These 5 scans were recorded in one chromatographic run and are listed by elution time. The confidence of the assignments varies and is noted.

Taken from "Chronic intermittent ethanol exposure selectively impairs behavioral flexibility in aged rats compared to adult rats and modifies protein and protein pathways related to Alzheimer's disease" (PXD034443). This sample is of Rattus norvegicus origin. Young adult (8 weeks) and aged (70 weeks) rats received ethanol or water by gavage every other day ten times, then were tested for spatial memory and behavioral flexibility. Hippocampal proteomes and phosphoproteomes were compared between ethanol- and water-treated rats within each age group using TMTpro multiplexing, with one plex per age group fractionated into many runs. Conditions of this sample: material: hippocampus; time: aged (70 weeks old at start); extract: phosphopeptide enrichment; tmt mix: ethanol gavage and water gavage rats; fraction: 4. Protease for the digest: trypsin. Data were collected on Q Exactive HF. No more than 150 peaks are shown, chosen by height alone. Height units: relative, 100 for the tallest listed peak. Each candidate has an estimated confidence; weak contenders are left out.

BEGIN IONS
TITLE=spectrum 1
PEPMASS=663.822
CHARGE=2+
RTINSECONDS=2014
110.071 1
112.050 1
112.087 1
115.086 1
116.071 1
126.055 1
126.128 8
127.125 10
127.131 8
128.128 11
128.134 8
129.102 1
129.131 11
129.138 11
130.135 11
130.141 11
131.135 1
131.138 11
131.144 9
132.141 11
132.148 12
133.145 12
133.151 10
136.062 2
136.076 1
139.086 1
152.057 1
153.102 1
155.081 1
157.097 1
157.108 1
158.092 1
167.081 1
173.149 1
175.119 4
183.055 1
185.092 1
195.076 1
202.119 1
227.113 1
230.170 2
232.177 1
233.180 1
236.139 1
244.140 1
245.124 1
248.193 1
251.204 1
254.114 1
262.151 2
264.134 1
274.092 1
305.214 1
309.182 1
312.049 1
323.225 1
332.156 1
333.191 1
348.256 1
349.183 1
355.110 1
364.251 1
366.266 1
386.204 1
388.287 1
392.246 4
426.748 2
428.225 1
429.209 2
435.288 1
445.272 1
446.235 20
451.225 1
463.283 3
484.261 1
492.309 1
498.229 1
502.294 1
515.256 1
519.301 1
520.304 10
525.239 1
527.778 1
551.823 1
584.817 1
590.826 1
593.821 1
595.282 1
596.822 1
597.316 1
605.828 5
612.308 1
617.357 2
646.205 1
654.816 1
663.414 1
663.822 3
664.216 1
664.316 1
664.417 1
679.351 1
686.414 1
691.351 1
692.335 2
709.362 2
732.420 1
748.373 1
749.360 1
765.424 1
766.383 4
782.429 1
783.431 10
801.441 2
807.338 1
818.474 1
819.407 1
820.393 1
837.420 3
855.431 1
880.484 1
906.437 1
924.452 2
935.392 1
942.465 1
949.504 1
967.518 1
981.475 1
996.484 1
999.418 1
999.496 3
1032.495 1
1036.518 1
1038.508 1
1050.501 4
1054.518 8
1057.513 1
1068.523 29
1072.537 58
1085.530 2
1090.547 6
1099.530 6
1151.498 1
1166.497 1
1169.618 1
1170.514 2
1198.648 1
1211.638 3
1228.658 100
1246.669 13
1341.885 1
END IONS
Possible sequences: {"(+304.21)-SAGPPS(+79.97)PSSR": "99%"}
Modifications: a TMTpro tag on the N-terminus and phosphorylation on S6
Theoretical neutral mass: 1325.6301 Da
Bonds covered: 8 of 9
Taxon: Rattus norvegicus
Measured neutral mass: 1325.629 Da
Fragment assignments:
| m/z | ion |
|---|---|
| 175.119 | y1 |
| 262.151 | y2 |
| 349.183 | y3 |
| 446.235 | y4 |
| 807.338 | y7 |
| 935.392 | y9 |
| 392.246 | b1 |
| 463.283 | b2 |
| 520.304 | b3 |
| 617.357 | b4 |
| 157.108 | y1-H2O |
| 158.092 | y1-NH3 |
| 244.140 | y2-H2O |
| 245.124 | y2-NH3 |
| 332.156 | y3-NH3 |
| 428.225 | y4-H2O |
| 429.209 | y4-NH3 |
| 515.256 | y5-H3PO4 |
| 612.308 | y6-H3PO4 |
| 709.362 | y7-H3PO4 |
| 766.383 | y8-H3PO4 |
| 837.420 | y9-H3PO4 |
| 445.272 | b2-H2O |
| 502.294 | b3-H2O |
| 783.431 | b6-H3PO4 |
| 880.484 | b7-H3PO4 |
| 967.518 | b8-H3PO4 |
| 364.251 | a1 |
| 435.288 | a2 |
| 492.309 | a3 |
| 654.816 | prec-H2O^2 |
| 663.822 | prec^2 |
| 112.087 | R-NH3 immonium |
| 305.214 | cleaved tag |
| 126.128 | reporter ion |
| 127.125 | reporter ion |
| 127.131 | reporter ion |
| 128.128 | reporter ion |
| 128.134 | reporter ion |
| 129.131 | reporter ion |
| 129.138 | reporter ion |
| 130.135 | reporter ion |
| 130.141 | reporter ion |
| 131.135 | reporter ion |
| 131.138 | reporter ion |
| 131.144 | reporter ion |
| 132.141 | reporter ion |
| 132.148 | reporter ion |
| 133.145 | reporter ion |
| 133.151 | reporter ion |

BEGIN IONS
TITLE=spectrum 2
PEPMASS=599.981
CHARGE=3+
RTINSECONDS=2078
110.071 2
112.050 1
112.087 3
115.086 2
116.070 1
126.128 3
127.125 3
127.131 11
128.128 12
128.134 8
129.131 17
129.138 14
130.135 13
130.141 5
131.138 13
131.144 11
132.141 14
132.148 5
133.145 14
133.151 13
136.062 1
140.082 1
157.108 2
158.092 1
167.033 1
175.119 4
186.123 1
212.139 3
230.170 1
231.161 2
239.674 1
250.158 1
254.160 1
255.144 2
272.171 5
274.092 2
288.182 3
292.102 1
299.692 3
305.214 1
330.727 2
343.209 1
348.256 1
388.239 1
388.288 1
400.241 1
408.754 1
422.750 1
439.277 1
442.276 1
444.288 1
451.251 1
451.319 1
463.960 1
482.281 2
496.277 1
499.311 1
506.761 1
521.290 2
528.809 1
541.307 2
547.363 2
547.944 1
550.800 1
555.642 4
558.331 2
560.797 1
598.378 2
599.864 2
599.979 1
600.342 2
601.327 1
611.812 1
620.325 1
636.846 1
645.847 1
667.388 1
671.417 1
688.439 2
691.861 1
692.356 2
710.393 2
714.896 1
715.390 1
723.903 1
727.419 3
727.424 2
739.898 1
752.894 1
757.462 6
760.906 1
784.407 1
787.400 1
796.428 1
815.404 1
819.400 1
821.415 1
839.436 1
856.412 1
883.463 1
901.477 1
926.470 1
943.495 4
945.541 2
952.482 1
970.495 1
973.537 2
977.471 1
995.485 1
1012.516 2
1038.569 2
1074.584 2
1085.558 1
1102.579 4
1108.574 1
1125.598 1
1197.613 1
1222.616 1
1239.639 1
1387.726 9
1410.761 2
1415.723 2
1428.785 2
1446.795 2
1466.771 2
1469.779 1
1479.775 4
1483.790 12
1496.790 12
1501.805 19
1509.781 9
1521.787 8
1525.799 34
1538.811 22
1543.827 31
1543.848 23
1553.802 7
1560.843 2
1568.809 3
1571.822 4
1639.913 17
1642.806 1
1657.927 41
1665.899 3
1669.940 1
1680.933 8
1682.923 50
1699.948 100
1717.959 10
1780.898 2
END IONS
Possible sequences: {"(+304.21)-RNLS(+79.97)SEEVARPR": "85%", "something else": "15%"}
Modifications: a TMTpro tag on the N-terminus and phosphorylation on S4
Theoretical neutral mass: 1796.9219 Da
Bonds covered: 9 of 11
Taxon: Rattus norvegicus
Measured neutral mass: 1796.921 Da
Fragment assignments:
| m/z | ion |
|---|---|
| 175.119 | y1 |
| 272.171 | y2 |
| 499.311 | y4 |
| 250.158 | y4^2 |
| 598.378 | y5 |
| 299.692 | y5^2 |
| 727.419 | y6 |
| 943.495 | y8 |
| 231.161 | b1^2 |
| 288.182 | b2^2 |
| 688.439 | b3 |
| 157.108 | y1-H2O |
| 158.092 | y1-NH3 |
| 254.160 | y2-H2O |
| 255.144 | y2-NH3 |
| 482.281 | y4-NH3 |
| 710.393 | y6-NH3 |
| 839.436 | y7-NH3 |
| 926.470 | y8-NH3 |
| 1012.516 | y9-H3PO4 |
| 506.761 | y9-H3PO4^2 |
| 1125.598 | y10-H3PO4 |
| 1239.639 | y11-H3PO4 |
| 620.325 | y11-H3PO4^2 |
| 558.331 | b2-NH3 |
| 671.417 | b3-NH3 |
| 757.462 | b4-H3PO4 |
| 422.750 | b5-H3PO4^2 |
| 973.537 | b6-H3PO4 |
| 1102.579 | b7-H3PO4 |
| 636.846 | b9-H3PO4^2 |
| 1428.785 | b10-H3PO4 |
| 714.896 | b10-H3PO4^2 |
| 547.363 | a2 |
| 599.979 | prec^3 |
| 112.087 | R-NH3 immonium |
| 305.214 | cleaved tag |
| 126.128 | reporter ion |
| 127.125 | reporter ion |
| 127.131 | reporter ion |
| 128.128 | reporter ion |
| 128.134 | reporter ion |
| 129.131 | reporter ion |
| 129.138 | reporter ion |
| 130.135 | reporter ion |
| 130.141 | reporter ion |
| 131.138 | reporter ion |
| 131.144 | reporter ion |
| 132.141 | reporter ion |
| 132.148 | reporter ion |
| 133.145 | reporter ion |
| 133.151 | reporter ion |

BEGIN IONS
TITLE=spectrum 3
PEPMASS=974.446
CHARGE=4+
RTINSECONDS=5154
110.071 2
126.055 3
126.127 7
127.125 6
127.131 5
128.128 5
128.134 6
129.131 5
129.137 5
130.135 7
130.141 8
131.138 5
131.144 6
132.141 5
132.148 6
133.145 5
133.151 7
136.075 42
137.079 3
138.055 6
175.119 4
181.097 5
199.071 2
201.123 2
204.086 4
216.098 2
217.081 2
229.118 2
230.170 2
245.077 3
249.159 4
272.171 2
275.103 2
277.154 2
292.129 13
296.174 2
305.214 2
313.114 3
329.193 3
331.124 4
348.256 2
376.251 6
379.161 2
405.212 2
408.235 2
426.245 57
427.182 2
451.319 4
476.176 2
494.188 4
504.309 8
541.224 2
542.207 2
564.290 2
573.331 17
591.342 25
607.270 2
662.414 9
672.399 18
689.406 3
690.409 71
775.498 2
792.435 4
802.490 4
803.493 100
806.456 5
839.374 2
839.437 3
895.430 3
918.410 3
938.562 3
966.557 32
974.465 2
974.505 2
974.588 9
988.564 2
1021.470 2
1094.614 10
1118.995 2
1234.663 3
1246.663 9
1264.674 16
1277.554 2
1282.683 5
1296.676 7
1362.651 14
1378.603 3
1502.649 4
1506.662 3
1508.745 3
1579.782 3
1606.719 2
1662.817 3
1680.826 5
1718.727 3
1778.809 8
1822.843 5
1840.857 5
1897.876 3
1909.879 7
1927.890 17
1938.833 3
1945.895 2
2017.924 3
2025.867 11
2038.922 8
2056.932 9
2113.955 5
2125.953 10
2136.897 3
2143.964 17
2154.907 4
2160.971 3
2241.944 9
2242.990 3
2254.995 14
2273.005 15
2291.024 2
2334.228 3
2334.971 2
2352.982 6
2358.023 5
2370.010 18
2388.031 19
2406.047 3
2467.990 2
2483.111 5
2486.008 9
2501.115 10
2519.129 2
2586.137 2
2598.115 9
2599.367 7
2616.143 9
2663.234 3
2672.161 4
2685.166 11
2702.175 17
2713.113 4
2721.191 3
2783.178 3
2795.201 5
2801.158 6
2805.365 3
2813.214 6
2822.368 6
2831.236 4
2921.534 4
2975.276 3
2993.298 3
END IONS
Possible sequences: {"(+304.21)-AQSVLYQSDLDESESC(+57.02)TAEDGATSRPLSS(+79.97)PPGR": "85%", "(+304.21)-AQSVLYQSDLDESESC(+57.02)TAEDGATSRPLS(+79.97)SPPGR": "15%"}
The peaks do not settle the modification site.
Modifications: a TMTpro tag on the N-terminus, carbamidomethylation on C16 and phosphorylation on S29
Theoretical neutral mass: 3893.7587 Da
Bonds covered: 20 of 32
Taxon: Rattus norvegicus
Measured neutral mass: 3893.755 Da
Fragment assignments, assuming the first:
| m/z | ion |
|---|---|
| 175.119 | y1 |
| 329.193 | y3 |
| 426.245 | y4 |
| 1362.651 | y13 |
| 1606.719 | y15 |
| 839.374 | y16^2 |
| 1778.809 | y17 |
| 1938.833 | y18 |
| 2025.867 | y19 |
| 2154.907 | y20 |
| 2241.944 | y21 |
| 2486.008 | y23 |
| 2801.158 | y26 |
| 376.251 | b1 |
| 504.309 | b2 |
| 591.342 | b3 |
| 690.409 | b4 |
| 803.493 | b5 |
| 966.557 | b6 |
| 1094.614 | b7 |
| 1296.676 | b9 |
| 408.235 | y4-H2O |
| 792.435 | y8-H3PO4 |
| 1264.674 | y13-H3PO4 |
| 1508.745 | y15-H3PO4 |
| 1579.782 | y16-H3PO4 |
| 1680.826 | y17-H3PO4 |
| 1840.857 | y18-H3PO4 |
| 1927.890 | y19-H3PO4 |
| 2056.932 | y20-H3PO4 |
| 2136.897 | y20-H2O |
| 2143.964 | y21-H3PO4 |
| 2273.005 | y22-H3PO4 |
| 2352.982 | y22-H2O |
| 2388.031 | y23-H3PO4 |
| 2467.990 | y23-H2O |
| 2501.115 | y24-H3PO4 |
| 2616.143 | y25-H3PO4 |
| 573.331 | b3-H2O |
| 672.399 | b4-H2O |
| 2831.236 | b24-H2O |
| 348.256 | a1 |
| 662.414 | a4 |
| 775.498 | a5 |
| 938.562 | a6 |
| 199.071 | ES-H2O internal |
| 201.123 | LS internal |
| 216.098 | QS internal |
| 217.081 | ES internal |
| 229.118 | DL internal |
| 245.077 | DE internal |
| 249.159 | LY-CO internal |
| 277.154 | LY internal |
| 292.129 | YQ internal |
| 313.114 | QSD-H2O internal |
| 331.124 | QSD internal |
| 379.161 | YQS internal |
| 405.212 | LYQ internal |
| 494.188 | YQSD internal |
| 136.075 | Y immonium |
| 305.214 | cleaved tag |
| 126.127 | reporter ion |
| 127.125 | reporter ion |
| 127.131 | reporter ion |
| 128.128 | reporter ion |
| 128.134 | reporter ion |
| 129.131 | reporter ion |
| 129.137 | reporter ion |
| 130.135 | reporter ion |
| 130.141 | reporter ion |
| 131.138 | reporter ion |
| 131.144 | reporter ion |
| 132.141 | reporter ion |
| 132.148 | reporter ion |
| 133.145 | reporter ion |
| 133.151 | reporter ion |
| 137.079 | Y immonium M+1 |

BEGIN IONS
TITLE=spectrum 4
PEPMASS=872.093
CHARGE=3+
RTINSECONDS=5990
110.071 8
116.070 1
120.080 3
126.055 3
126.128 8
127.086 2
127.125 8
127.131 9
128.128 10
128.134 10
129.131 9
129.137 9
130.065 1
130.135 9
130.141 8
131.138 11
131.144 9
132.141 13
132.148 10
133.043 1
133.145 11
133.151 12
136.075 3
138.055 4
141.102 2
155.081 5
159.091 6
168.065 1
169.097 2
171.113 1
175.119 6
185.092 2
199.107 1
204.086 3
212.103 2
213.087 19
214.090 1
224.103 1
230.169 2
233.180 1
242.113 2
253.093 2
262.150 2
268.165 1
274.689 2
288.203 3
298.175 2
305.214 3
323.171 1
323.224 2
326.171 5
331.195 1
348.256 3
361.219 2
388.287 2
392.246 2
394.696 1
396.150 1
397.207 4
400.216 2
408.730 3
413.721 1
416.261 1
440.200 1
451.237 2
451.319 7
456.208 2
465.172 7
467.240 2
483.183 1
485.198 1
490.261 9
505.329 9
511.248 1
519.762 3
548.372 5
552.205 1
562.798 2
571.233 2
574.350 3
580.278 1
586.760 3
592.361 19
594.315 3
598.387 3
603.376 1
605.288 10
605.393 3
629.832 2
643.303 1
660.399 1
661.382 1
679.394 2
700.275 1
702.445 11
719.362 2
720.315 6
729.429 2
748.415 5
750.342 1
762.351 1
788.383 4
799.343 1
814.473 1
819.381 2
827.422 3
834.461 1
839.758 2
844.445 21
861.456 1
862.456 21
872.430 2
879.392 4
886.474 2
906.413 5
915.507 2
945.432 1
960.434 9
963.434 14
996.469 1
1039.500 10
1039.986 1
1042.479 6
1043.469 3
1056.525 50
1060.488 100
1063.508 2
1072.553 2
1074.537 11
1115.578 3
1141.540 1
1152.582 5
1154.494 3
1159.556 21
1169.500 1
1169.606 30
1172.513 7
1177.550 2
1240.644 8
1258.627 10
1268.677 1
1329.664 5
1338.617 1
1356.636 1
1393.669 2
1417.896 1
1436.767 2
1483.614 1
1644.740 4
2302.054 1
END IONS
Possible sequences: {"(+304.21)-SISSS(+79.97)NPDLAVVPGSVDDEVSR": "95%"}
Modifications: a TMTpro tag on the N-terminus and phosphorylation on S5
Theoretical neutral mass: 2613.2496 Da
Bonds covered: 19 of 21
Taxon: Rattus norvegicus
Measured neutral mass: 2613.257 Da
Fragment assignments:
| m/z | ion |
|---|---|
| 175.119 | y1 |
| 262.150 | y2 |
| 361.219 | y3 |
| 490.261 | y4 |
| 605.288 | y5 |
| 720.315 | y6 |
| 819.381 | y7 |
| 906.413 | y8 |
| 963.434 | y9 |
| 1060.488 | y10 |
| 1159.556 | y11 |
| 580.278 | y11^2 |
| 1258.627 | y12 |
| 1329.664 | y13 |
| 392.246 | b1 |
| 505.329 | b2 |
| 592.361 | b3 |
| 679.394 | b4 |
| 960.434 | b6 |
| 1172.513 | b8 |
| 1356.636 | b10 |
| 945.432 | y9-H2O |
| 1042.479 | y10-H2O |
| 1043.469 | y10-NH3 |
| 1141.540 | y11-H2O |
| 574.350 | b3-H2O |
| 661.382 | b4-H2O |
| 748.415 | b5-H3PO4 |
| 862.456 | b6-H3PO4 |
| 1074.537 | b8-H3PO4 |
| 1154.494 | b8-H2O |
| 1338.617 | b10-H2O |
| 127.086 | PG-CO internal |
| 155.081 | PG internal |
| 171.113 | AV internal |
| 185.092 | PD-CO internal |
| 212.103 | NP internal |
| 213.087 | PD internal |
| 224.103 | PGS-H2O internal |
| 242.113 | PGS internal |
| 326.171 | PDL internal |
| 397.207 | PDLA internal |
| 456.208 | PGSVD internal |
| 571.233 | PGSVDD internal |
| 305.214 | cleaved tag |
| 126.128 | reporter ion |
| 127.125 | reporter ion |
| 127.131 | reporter ion |
| 128.128 | reporter ion |
| 128.134 | reporter ion |
| 129.131 | reporter ion |
| 129.137 | reporter ion |
| 130.135 | reporter ion |
| 130.141 | reporter ion |
| 131.138 | reporter ion |
| 131.144 | reporter ion |
| 132.141 | reporter ion |
| 132.148 | reporter ion |
| 133.145 | reporter ion |
| 133.151 | reporter ion |
| 214.090 | PD internal M+1 |

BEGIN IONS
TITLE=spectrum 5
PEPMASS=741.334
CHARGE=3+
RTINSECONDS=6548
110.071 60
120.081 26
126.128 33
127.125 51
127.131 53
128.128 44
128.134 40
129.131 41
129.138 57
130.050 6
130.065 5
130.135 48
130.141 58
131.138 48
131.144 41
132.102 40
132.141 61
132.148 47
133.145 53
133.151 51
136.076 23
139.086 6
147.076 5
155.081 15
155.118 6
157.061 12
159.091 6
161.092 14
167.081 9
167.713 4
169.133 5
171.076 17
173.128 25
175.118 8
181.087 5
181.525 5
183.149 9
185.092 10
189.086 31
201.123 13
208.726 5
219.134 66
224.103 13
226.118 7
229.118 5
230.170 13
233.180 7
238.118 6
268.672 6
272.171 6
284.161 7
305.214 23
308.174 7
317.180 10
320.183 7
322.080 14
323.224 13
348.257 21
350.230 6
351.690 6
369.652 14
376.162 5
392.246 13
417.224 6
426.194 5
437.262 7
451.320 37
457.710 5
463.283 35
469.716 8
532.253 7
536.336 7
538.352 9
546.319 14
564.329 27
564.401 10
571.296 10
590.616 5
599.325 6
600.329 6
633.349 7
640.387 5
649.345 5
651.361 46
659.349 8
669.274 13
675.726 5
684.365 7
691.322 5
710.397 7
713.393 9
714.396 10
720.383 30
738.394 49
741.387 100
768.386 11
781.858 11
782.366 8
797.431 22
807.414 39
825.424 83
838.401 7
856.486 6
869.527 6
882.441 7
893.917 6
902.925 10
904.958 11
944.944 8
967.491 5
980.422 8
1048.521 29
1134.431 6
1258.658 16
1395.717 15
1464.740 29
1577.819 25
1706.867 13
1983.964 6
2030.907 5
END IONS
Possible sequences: {"(+304.21)-SATSSSPGS(+79.97)PIHS(+79.97)LETSL": "50%", "(+304.21)-SATSSSPGS(+79.97)PLHS(+79.97)LETSL": "50%"}
These differ only by I and L, which have the same mass.
Measured neutral mass: 2220.980 Da
Fragment assignments, assuming the first:
| m/z | ion |
|---|---|
| 219.134 | y2 |
| 320.183 | y3 |
| 392.246 | b1 |
| 463.283 | b2 |
| 564.329 | b3 |
| 651.361 | b4 |
| 738.394 | b5 |
| 825.424 | b6 |
| 201.123 | y2-H2O |
| 768.386 | y7-H3PO4 |
| 546.319 | b3-H2O |
| 633.349 | b4-H2O |
| 720.383 | b5-H2O |
| 807.414 | b6-H2O |
| 1048.521 | b9-H3PO4 |
| 1258.658 | b11-H3PO4 |
| 1395.717 | b12-H3PO4 |
| 781.858 | b13-H3PO4^2 |
| 838.401 | b14-H3PO4^2 |
| 902.925 | b15-H3PO4^2 |
| 536.336 | a3 |
| 710.397 | a5 |
| 797.431 | a6 |
| 155.081 | PG internal |
| 161.092 | TS-CO internal |
| 167.081 | SP-H2O internal |
| 171.076 | TS-H2O internal |
| 185.092 | SP internal |
| 189.086 | TS internal |
| 322.080 | PGS(+79.97) internal |
| 669.274 | PGS(+79.97)PIH internal |
| 110.071 | H immonium |
| 305.214 | cleaved tag |
| 126.128 | reporter ion |
| 127.125 | reporter ion |
| 127.131 | reporter ion |
| 128.128 | reporter ion |
| 128.134 | reporter ion |
| 129.131 | reporter ion |
| 129.138 | reporter ion |
| 130.135 | reporter ion |
| 130.141 | reporter ion |
| 131.138 | reporter ion |
| 131.144 | reporter ion |
| 132.141 | reporter ion |
| 132.148 | reporter ion |
| 133.145 | reporter ion |
| 133.151 | reporter ion |
| 782.366 | b13-H3PO4^2 M+1 |